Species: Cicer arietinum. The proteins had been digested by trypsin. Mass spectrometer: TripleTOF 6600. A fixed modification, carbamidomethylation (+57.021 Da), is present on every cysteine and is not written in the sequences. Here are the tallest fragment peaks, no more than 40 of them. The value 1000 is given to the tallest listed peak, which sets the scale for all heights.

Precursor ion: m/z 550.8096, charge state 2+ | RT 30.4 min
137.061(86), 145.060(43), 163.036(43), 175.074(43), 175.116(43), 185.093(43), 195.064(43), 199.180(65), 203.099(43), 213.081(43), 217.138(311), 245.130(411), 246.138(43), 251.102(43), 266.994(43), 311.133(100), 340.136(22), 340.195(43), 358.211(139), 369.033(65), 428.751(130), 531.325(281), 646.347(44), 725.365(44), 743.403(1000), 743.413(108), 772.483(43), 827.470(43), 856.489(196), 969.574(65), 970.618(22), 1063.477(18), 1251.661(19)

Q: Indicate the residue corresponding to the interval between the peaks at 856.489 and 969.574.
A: A residue mass of 113.084, that of leucine or isoleucine (L/I), matches the observed gap of 113.085.

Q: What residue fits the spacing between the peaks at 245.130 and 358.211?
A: The spacing of 113.081 matches leucine or isoleucine (L/I), whose residue mass is 113.084.

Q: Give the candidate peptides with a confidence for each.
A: MLLPDGSVLR (0.99)

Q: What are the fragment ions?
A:
| m/z | ion |
|---|---|
| 145.06 | internal GS |
| 175.12 | y1 |
| 217.14 | a2 |
| 245.13 | b2 |
| 358.21 | b3 |
| 428.75 | y8(2+) |
| 531.33 | y5 |
| 646.35 | y6 |
| 743.40 | y7 |
| 856.49 | y8 |
| 969.57 | y9 |

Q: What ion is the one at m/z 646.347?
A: The m/z 646.347 peak is y6, meaning the last 6 residues (DGSVLR), charge 1+.

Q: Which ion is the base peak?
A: The ion y7 accounts for m/z 743.403: the last 7 residues (PDGSVLR), charge 1+.